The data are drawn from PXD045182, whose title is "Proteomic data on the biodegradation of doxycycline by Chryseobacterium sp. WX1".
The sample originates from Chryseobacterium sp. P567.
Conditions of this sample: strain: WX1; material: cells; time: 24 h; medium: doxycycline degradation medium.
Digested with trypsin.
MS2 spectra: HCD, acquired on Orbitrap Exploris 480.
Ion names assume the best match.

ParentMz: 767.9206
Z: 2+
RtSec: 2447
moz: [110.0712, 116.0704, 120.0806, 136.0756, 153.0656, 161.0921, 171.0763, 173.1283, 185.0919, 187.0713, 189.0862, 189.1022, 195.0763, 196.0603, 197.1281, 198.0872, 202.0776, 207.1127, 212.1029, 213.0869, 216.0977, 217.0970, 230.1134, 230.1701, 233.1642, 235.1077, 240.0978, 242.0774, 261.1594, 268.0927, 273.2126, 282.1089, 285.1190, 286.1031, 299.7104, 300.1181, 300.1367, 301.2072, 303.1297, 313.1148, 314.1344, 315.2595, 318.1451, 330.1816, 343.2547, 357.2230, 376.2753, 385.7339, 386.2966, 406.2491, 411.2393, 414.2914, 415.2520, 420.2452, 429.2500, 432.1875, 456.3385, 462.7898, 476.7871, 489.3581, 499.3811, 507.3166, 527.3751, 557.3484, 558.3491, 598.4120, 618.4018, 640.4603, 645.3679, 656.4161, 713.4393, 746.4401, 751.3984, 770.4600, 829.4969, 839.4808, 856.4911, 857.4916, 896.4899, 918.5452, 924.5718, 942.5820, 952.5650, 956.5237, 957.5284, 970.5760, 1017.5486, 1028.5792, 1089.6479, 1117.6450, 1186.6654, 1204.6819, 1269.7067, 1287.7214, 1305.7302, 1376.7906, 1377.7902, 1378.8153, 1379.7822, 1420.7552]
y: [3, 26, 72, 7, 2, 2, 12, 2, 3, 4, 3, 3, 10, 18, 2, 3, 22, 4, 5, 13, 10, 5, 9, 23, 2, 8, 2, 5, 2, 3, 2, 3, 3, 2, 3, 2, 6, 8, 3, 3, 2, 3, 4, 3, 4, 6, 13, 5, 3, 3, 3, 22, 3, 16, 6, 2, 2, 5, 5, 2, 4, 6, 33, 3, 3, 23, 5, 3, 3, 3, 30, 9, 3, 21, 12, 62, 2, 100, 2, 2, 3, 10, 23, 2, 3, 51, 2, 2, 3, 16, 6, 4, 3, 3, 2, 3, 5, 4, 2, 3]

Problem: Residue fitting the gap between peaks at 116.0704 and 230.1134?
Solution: The peaks are 114.0430 apart, matching asparagine (N) with residue mass 114.0429.

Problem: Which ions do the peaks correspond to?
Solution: {"116.0704": "y1", "120.0806": "F immonium", "161.0921": "int ST-CO", "171.0763": "int ST-H2O", "187.0713": "int AN[+0.9840]", "189.0862": "int ST", "198.0872": "int TN-H2O", "207.1127": "int FS-CO", "212.1029": "y2-H2O", "213.0869": "y2-NH3", "216.0977": "int TN", "217.0970": "int FS-H2O", "230.1134": "y2", "230.1701": "cleaved tag", "233.1642": "int IF-CO", "235.1077": "int FS", "261.1594": "int IF", "273.2126": "a1", "285.1190": "int STN-H2O", "301.2072": "b1", "303.1297": "int STN", "314.1344": "y3-NH3", "386.2966": "a2", "414.2914": "b2", "499.3811": "a3", "527.3751": "b3", "598.4120": "b4", "713.4393": "b5", "770.4600": "b6", "829.4969": "a7", "839.4808": "b7-H2O", "857.4916": "b7", "942.5820": "a8", "952.5650": "b8-H2O", "970.5760": "b8", "1089.6479": "a9", "1117.6450": "b9", "1186.6654": "b10-H2O", "1204.6819": "b10", "1287.7214": "b11-H2O", "1305.7302": "b11"}

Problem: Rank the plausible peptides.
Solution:
1. [+229.1629]-ALIAN[+0.9840]GSIFSTNP - 99%

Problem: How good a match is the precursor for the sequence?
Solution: Error in ppm: +1.6 (calculated m/z 767.9194).

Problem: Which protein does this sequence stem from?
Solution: 3-ketoacyl-ACP reductase (EG352_20690, A0AAD0YZP6, Chryseobacterium indologenes), residues 225 to 237 (not unique: other genes encoding it, 5).

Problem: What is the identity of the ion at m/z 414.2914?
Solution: Peak m/z 414.2914 -> b2: the first 2 residues (AL), charge 1+.

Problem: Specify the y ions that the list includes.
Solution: y1 and y2.